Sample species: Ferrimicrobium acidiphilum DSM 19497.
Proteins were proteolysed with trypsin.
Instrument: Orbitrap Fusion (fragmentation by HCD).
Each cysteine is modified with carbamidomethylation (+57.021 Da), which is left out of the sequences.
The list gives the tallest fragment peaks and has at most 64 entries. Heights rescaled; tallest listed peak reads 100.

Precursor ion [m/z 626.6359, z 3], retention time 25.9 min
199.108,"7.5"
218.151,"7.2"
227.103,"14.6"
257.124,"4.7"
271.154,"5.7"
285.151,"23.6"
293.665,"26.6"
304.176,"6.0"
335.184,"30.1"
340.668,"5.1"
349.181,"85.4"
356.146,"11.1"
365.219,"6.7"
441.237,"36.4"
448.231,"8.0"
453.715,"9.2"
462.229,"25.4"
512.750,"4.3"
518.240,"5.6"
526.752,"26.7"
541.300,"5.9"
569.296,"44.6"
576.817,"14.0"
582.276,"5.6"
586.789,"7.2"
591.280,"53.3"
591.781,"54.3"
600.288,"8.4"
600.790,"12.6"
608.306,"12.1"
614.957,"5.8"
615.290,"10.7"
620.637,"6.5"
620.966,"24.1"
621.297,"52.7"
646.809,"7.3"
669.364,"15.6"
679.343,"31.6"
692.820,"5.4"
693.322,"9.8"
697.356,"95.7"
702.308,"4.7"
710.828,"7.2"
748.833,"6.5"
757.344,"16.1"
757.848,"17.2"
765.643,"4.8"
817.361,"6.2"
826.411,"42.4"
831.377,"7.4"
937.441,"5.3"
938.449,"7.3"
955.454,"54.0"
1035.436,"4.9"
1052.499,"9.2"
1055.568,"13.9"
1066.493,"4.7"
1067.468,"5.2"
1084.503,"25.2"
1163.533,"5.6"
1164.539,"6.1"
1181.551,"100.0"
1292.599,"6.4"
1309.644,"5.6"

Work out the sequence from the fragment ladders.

The precursor, m/z 626.6359 with charge state 3+, has neutral mass 1876.886 Da.

The y series is read from the C-terminus and starts from water plus a proton (19.018):
y2 218.151: +199.133 = a gap, perhaps A + K
y3 365.219: +147.068 = F
y5 608.306: +243.087 = a gap, perhaps D + Q, or E + N, or G + W
y6 679.343: +71.037 = A
y7 826.411: +147.068 = F
y8 955.454: +129.043 = E
y9 1084.503: +129.049 = E
y10 1181.551: +97.048 = P
From: last y ion; to: whole peptide (MH+); difference: 696.34 = residues left unassigned

Here is the b series, read from the N-terminus and starting from a proton (1.007):
b2 304.176: +303.169 = a gap, perhaps F + R
b3 441.237: +137.061 = H
b4 569.296: +128.059 = Q
b5 697.356: +128.060 = Q
b? 1052.499: +355.143 = residues left unassigned

Partial sequence: [303.169]HQQPEEFA[243.087]F[199.133].

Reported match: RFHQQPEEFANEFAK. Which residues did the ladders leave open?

303.169: RF, 303.170 by calculation
243.087: NE, 243.086 by calculation
199.133: AK, 199.132 by calculation
Whole peptide: calculated 1876.886 Da, measured 1876.886.

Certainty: 99%
Annotated peaks: 1181.55 y(10), 697.36 b(5), 349.18 b(5)++, 591.78 y(10)++ isotope, 955.45 y(8), 591.28 y(10)++, 621.30 prec-NH3+++ isotope, 569.30 b(4), 826.41 y(7), 441.24 b(3), 679.34 y(6), 526.75 b(8)++, 462.23 b(7)++, 1084.50 y(9), 620.97 prec-NH3+++, 285.15 b(4)++, 757.85 b(12)++ isotope, 757.34 b(12)++, 669.36 a(5), 227.10 PE internal, 608.31 y(5), 356.15 PEE internal, 453.72 b(7)-NH3++, 1052.50 b(8), 600.29 b(9)++, 199.11 PE-CO internal, 218.15 y(2), 710.83 y(12)-NH3++, 365.22 y(3), 620.64 prec-H2O+++, 748.83 b(12)-NH3++, 1164.54 y(10)-H2O isotope, 304.18 b(2), 541.30 a(4), 582.28 y(10)-H2O++, 518.24 b(8)-NH3++, 1163.53 y(10)-H2O, 692.82 b(11)++, 937.44 y(8)-H2O, 1067.47 y(9)-NH3, 340.67 b(5)-NH3++, 1066.49 y(9)-H2O, 257.12 QQ internal